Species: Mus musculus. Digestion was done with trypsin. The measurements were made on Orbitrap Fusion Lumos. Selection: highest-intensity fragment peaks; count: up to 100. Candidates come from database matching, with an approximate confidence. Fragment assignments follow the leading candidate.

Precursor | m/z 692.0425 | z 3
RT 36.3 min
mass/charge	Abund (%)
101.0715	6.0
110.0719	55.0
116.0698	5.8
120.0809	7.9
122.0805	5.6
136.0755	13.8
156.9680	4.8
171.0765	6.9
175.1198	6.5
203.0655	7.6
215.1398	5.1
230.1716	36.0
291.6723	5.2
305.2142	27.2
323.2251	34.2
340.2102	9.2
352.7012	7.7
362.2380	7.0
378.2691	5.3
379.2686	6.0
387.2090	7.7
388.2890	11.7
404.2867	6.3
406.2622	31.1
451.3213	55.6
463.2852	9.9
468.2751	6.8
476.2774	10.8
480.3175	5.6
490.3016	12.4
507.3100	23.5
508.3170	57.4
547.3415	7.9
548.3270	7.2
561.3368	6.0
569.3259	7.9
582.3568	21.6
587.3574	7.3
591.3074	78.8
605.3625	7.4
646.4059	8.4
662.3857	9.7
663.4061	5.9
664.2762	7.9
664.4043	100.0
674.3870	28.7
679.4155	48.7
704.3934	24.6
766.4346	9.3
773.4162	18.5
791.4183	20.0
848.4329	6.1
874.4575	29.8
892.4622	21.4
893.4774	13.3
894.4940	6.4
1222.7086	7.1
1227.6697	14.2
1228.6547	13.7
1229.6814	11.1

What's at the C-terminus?
K = lysine.

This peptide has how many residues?
It contains 14 residues.

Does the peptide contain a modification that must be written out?
Affirmative: a TMTpro tag on the N-terminus and a TMTpro tag on K14.

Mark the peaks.
451.3213 [y1 +K[TMTpro]]; 582.3568 [y2 +M]; 679.4155 [y3 +P]; 340.2102 [y3^2]; 766.4346 [y4 +S]; 362.2380 [b1 +[TMTpro]-G]; 476.2774 [b2 +N]; 591.3074 [b3 +D]; 704.3934 [b4 +L]; 791.4183 [b5 +S]; 892.4622 [b6 +T]; 662.3857 [y3-NH3]; 848.4329 [y13-NH3^2]; 773.4162 [b5-H2O]; 874.4575 [b6-H2O]; 305.2142 [whole tag]

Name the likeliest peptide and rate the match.
[TMTpro]-GNDLSTISDTSPMK[TMTpro] [very strong, 99%]

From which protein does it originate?
Voltage-dependent P/Q-type calcium channel subunit alpha-1A (Cacna1a, P97445), residues 2061 to 2074.

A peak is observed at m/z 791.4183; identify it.
m/z 791.4183 = b5; the first 5 residues (GNDLS), charge 1+.